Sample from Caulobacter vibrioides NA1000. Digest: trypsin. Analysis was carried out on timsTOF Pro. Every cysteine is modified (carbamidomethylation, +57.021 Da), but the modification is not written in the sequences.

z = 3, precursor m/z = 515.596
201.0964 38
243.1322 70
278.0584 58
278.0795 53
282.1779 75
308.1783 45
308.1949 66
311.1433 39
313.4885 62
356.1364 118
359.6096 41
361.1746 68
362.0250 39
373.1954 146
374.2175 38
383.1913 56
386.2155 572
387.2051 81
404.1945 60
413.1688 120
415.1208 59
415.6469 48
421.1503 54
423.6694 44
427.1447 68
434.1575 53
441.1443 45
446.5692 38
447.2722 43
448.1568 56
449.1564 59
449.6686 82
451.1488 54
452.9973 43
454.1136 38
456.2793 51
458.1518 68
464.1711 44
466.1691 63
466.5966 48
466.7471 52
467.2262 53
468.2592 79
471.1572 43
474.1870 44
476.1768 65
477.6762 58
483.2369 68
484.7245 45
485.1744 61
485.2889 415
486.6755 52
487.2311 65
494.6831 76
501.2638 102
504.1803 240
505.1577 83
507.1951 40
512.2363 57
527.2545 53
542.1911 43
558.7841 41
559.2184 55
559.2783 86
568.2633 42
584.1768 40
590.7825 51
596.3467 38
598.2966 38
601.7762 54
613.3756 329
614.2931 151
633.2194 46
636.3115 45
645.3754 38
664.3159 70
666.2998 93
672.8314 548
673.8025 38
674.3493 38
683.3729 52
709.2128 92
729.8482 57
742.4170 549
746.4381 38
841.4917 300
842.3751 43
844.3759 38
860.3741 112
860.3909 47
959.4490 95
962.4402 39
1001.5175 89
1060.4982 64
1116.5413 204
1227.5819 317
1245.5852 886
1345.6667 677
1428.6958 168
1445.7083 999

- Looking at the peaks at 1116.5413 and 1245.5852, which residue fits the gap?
  A difference of 129.0439 is observed; it matches glutamate (E), residue mass 129.0426.

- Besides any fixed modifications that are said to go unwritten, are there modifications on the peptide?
  Nope.

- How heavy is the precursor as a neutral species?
  In daltons, 1543.766, from (m/z − 1.00728) × 3.

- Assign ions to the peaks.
  282.1779 = b3-H2O, 386.2155 = y3, 456.2793 = internal VEKV, 468.2592 = y4-NH3, 485.2889 = y4, 501.2638 = y8^2, 558.7841 = y9^2, 596.3467 = y5-NH3, 613.3756 = y5, 614.2931 = y10-H2O^2, 664.3159 = y11-NH3^2, 672.8314 = y11^2, 742.4170 = y6, 841.4917 = y7, 1001.5175 = y8, 1060.4982 = b9, 1116.5413 = y9, 1227.5819 = y10-H2O, 1245.5852 = y10, 1428.6958 = y12-NH3, 1445.7083 = y12

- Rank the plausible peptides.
  VTVEDCVEKVPNR [99%]

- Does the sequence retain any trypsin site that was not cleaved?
  Uncut after K9; total 1.

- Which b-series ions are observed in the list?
  b9.

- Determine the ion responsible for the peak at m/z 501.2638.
  The peak at m/z 501.2638 belongs to y8^2, i.e. the last 8 residues (CVEKVPNR), charge 2+.

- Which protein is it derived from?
  DNA-directed RNA polymerase subunit omega (rpoZ, B8H618), residues 4 to 16.